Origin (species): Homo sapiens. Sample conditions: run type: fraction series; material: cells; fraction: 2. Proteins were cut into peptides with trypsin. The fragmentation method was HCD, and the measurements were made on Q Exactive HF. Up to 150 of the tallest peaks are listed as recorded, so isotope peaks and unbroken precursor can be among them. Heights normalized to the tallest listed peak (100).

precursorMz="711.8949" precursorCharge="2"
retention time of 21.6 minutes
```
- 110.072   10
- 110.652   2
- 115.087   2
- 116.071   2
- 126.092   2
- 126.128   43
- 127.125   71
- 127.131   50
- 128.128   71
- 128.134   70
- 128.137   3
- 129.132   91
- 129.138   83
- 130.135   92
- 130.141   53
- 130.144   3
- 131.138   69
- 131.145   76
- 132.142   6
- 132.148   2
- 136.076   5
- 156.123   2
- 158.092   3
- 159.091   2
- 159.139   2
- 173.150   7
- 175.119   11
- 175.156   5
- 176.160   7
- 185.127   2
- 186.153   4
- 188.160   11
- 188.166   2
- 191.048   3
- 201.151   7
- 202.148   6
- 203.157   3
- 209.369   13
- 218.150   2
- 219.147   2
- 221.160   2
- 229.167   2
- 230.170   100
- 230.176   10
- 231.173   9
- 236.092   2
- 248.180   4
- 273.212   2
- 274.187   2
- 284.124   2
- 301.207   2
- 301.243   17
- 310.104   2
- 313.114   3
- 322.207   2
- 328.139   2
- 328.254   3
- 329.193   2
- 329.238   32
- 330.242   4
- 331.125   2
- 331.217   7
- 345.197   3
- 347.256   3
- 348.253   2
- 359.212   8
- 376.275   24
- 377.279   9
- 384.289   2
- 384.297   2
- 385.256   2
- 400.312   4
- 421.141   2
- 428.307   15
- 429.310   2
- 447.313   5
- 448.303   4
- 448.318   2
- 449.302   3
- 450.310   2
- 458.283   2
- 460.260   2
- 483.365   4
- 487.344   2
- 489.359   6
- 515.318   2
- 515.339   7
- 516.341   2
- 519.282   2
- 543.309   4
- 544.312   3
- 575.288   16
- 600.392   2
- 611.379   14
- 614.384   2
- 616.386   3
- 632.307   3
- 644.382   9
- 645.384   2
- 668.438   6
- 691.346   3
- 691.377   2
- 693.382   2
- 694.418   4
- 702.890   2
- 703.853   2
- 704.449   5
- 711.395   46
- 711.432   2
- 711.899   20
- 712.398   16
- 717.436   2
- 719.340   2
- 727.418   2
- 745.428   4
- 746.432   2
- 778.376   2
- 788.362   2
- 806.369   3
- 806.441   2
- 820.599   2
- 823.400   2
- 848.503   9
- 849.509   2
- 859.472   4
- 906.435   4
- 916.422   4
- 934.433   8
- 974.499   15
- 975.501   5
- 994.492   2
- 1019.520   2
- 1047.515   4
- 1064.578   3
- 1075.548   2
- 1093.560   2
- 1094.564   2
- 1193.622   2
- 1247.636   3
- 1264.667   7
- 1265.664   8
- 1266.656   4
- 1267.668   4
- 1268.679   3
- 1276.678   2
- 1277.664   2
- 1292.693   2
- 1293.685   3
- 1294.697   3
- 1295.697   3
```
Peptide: [TMT6plex]-ETDGSSQIK[TMT6plex], probability 0.99
Modified residues: a TMT 6/10/11-plex tag on the N-terminus and a TMT 6/10/11-plex tag on K9; Elemental formula: C54[13C]8H105N13[15N]2O22; Theoretical neutral mass: 1421.7768 Da; Precursor error: -1.1 ppm; Backbone bonds with an ion: 8 of 8; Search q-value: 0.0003; Observed mass: 1421.775 Da
Identified fragments:
reporter	126.128
reporter	127.125
reporter	127.131
reporter	128.128
reporter	128.134
reporter	128.137
reporter	129.132
reporter	129.138
reporter	130.135
reporter	130.141
reporter	130.144
reporter	131.138
reporter	131.145
reporter 13C	132.142
reporter 13C	132.148
intact tag	230.170
intact tag 13C	231.173
a1	331.217
b1	359.212
y1	376.275
y1 13C	377.279
b2	460.260
y2	489.359
b3	575.288
y3-NH3	600.392
b4	632.307
a5	691.346
p-H2O^2	702.890
y4	704.449
p^2	711.899
p^2 13C	712.398
b5	719.340
a6	778.376
b6-H2O	788.362
b6	806.369
y6	848.503
y6 13C	849.509
a7	906.435
b7-H2O	916.422
b7	934.433
a8	1019.520
b8	1047.515
y8	1064.578